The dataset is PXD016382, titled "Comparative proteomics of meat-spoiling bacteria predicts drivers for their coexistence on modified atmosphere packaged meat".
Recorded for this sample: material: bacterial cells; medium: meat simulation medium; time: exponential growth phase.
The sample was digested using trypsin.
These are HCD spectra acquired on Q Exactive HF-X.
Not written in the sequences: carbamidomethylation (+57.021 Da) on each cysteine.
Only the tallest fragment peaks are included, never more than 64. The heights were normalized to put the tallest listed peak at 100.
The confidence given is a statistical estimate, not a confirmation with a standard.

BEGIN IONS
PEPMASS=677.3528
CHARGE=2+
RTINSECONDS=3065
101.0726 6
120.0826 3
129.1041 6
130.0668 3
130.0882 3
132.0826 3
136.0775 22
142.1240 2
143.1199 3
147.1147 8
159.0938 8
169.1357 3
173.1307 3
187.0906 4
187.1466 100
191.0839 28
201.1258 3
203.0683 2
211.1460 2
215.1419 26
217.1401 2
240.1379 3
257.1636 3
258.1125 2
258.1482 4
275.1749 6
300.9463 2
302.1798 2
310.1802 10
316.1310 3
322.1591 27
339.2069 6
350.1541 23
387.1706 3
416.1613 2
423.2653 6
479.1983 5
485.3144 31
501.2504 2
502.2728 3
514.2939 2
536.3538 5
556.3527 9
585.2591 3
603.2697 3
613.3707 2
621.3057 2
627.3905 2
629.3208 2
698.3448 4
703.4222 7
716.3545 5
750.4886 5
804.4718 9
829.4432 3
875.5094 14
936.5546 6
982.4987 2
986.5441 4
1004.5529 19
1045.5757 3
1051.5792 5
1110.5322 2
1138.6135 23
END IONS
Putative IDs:
* YWEATFAPIQK (confidence 0.99)
Elemental formula: C66H92N14O17 | Calculated monoisotopic mass: 1352.6765 Da | Matched intensity: 43% | Bond coverage: 8 of 10 | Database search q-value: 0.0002 | Taxon: Carnobacterium maltaromaticum | Stretches of unproven order: Y1-W2, P8-I9
Fragment ions:
y4+	485.3144
a2+	322.1591
b2+	350.1541
imm(Y)	136.0775
y9+	1004.5529
y8+	875.5094
y5+	556.3527
y7+	804.4718
y1+	147.1147
imm(W)	159.0938
y6+	703.4222
y1-H2O+	129.1041
imm(Q)	101.0726
int(PIQ)	339.2069
y2+	275.1749
b3+	479.1983
y2-NH3+	258.1482
y9-H2O+	986.5441
imm(F)	120.0826
y1-NH3+	130.0882
y2-H2O+	257.1636
int(WEA)	387.1706
Probably mixed in: TLSDGETLLIYK, 2+, precursor 676.88. Ions: b2+ 215.1419, y2+ 310.1802, y3+ 423.2653, y4+ 536.3538, b6+ 603.2697, y6+ 750.4886, y8+ 936.5546, y9+ 1051.5792, y10+ 1138.6135